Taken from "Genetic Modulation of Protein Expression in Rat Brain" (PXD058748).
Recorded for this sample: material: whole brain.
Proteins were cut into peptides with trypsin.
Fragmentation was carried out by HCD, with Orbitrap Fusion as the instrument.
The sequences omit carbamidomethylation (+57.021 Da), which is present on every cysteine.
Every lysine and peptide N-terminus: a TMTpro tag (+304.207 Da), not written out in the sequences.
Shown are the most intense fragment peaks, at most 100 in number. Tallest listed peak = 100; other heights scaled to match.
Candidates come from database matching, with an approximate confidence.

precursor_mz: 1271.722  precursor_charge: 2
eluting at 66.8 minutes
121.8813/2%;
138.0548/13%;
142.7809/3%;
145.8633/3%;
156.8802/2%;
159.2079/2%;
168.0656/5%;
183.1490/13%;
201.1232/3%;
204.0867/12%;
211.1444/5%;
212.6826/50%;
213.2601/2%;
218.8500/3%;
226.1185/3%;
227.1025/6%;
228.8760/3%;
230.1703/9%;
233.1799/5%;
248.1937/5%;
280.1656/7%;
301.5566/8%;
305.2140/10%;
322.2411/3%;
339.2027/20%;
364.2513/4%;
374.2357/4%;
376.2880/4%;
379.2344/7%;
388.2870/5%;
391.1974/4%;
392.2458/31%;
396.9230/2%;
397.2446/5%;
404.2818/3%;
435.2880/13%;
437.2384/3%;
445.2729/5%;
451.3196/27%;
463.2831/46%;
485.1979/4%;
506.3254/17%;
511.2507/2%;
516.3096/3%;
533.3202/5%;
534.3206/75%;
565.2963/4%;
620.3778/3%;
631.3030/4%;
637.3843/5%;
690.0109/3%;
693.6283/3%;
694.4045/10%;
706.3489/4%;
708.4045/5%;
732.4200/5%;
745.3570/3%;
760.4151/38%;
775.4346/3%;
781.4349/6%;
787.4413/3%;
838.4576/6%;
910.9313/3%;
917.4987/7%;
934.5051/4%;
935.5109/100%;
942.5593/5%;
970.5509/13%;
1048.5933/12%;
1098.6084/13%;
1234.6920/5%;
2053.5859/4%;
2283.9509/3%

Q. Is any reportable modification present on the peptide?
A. Nope.

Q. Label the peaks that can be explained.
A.
y1 +K: 451.3196
y3 +GE: 637.3843
y4 +G: 694.4045
y5 +S: 781.4349
y6 +G: 838.4576
y7 +P: 935.5109
y8 +I: 1048.5933
y10 +SV: 1234.6920
b1 +S: 392.2458
b2 +A: 463.2831
b3 +A: 534.3206
b5 +PE: 760.4151
b7 +PI: 970.5509
b8 +Q: 1098.6084
y7-18: 917.4987
b2-18: 445.2729
b3-18: 516.3096
a1: 364.2513
a2: 435.2880
a3: 506.3254
a5: 732.4200
a7: 942.5593
PI-28 internal: 183.1490
IS internal: 201.1232
PI internal: 211.1444
QP internal: 226.1185
PE internal: 227.1025
PIQ internal: 339.2027
PISV internal: 397.2446
PEPI internal: 437.2384
PGSGGE internal: 485.1979
PEPIQ internal: 565.2963
cleaved tag: 305.2140

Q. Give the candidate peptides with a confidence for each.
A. SAAPEPIQPISVIPGSGGEK, 99%

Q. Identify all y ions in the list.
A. y1, y3, y4, y5, y6, y7, y8 and y10.

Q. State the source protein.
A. TGF-beta activated kinase 1 (MAP3K7) binding protein 3 (Tab3, A0A8I6ABN5), residues 490 to 509 (other genes whose proteins hold it: 1).

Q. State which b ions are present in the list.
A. b1, b2, b3, b5, b7 and b8.